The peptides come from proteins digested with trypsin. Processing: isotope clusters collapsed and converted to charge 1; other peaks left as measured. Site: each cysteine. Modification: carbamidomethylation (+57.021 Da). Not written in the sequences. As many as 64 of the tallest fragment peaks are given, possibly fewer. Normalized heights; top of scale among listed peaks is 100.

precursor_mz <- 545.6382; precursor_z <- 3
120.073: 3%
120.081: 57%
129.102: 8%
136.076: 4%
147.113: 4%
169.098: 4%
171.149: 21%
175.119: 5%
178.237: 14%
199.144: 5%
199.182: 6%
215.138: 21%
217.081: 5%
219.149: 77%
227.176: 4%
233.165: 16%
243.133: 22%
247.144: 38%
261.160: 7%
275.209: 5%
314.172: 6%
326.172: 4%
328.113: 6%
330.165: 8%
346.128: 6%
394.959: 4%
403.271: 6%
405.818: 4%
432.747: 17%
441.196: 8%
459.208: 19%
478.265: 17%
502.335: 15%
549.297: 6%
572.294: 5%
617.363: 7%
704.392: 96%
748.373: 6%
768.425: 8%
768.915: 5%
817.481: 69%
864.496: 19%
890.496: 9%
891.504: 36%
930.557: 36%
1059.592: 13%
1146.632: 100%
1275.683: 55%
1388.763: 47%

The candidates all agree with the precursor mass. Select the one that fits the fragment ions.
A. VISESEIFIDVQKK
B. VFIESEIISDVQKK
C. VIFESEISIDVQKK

Option B, VFIESEIISDVQKK. Series b and y, matched ions: 6 for A, 14 for B and 11 for C.

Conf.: confident
Ions assigned:
mz,ion
120.08,imm F
129.10,y(1)-H2O
147.11,y(1)
199.18,int. II-CO
215.14,int. IE-CO
217.08,int. ES
219.15,a(2)
227.18,int. II
233.17,int. FI-CO
243.13,int. IE
247.14,b(2)
261.16,int. FI
275.21,y(2)
330.17,int. IES
403.27,y(3)
459.21,int. IESE
502.34,y(4)
617.36,y(5)
704.39,y(6)
768.43,y(13)++
817.48,y(7)
930.56,y(8)
1059.59,y(9)
1146.63,y(10)
1275.68,y(11)
1388.76,y(12)